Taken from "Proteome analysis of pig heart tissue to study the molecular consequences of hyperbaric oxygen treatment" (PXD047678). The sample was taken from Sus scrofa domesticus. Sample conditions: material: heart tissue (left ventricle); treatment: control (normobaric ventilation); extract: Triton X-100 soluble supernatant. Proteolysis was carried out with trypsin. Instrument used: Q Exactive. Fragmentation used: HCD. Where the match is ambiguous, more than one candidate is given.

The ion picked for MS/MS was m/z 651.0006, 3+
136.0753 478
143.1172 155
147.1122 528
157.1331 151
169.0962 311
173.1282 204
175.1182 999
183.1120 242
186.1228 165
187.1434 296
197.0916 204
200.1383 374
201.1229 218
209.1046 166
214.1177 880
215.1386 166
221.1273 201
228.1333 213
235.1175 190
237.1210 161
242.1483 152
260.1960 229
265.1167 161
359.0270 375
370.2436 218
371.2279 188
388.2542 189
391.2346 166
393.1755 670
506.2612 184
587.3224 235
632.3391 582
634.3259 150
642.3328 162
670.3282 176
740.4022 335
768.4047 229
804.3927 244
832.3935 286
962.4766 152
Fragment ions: no ion series assigned
Proposed peptide: no peptide assigned